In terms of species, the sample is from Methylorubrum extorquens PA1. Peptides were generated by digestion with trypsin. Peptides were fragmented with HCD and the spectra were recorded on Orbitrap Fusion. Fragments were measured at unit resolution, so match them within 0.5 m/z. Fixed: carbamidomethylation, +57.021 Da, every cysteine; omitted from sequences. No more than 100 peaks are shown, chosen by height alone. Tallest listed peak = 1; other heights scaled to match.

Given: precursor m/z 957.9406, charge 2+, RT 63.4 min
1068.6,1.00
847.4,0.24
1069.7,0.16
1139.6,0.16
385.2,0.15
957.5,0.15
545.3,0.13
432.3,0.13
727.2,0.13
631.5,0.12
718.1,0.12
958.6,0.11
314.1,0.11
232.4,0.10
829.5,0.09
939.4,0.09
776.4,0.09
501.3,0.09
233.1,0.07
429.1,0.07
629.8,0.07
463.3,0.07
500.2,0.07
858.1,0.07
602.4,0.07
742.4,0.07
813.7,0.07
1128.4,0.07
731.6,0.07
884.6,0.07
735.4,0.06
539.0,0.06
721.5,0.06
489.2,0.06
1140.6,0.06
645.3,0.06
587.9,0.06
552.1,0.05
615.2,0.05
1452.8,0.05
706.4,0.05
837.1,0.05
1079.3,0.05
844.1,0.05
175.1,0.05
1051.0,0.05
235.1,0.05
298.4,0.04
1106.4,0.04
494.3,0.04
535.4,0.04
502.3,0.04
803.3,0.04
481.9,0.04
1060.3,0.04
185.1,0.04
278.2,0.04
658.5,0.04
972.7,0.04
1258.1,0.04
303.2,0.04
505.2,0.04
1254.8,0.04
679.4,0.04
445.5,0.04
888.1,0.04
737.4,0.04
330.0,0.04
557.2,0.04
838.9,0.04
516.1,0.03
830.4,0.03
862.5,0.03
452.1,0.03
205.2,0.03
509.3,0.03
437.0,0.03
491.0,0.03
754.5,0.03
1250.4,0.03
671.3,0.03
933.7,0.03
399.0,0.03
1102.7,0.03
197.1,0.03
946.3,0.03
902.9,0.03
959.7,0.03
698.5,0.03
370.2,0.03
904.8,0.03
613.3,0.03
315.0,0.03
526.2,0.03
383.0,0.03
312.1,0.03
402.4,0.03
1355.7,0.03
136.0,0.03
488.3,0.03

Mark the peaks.
| m/z | ion |
|---|---|
| 175.1 | y1 +R |
| 232.4 | y2 +G |
| 303.2 | y3 +A |
| 432.3 | y4 +E |
| 545.3 | y5 +L |
| 658.5 | y6 +L |
| 884.6 | y8 +PE |
| 1068.6 | y10 +PS |
| 1139.6 | y11 +A |
| 1355.7 | y13 +TD |
| 1452.8 | y14 +P |
| 727.2 | y14++ |
| 233.1 | b2 +MT |
| 463.3 | b4 +DD |
| 776.4 | b7 +PTD |
| 847.4 | b8 +A |
| 718.1 | y14-H2O++ |
| 205.2 | a2 |
| 1069.7 | y10 M+1 |
| 1140.6 | y11 M+1 |

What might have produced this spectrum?
- MTDDPTDAPSPELLEAGR (prob. 99%)

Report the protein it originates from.
Probable GTP-binding protein EngB (engB, A0A1S1P049), residues 1 to 18.

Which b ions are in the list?
b2, b4, b7 and b8.

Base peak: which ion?
The signal at m/z 1068.6 is annotated y10: the last 10 residues (PSPELLEAGR), charge 1+.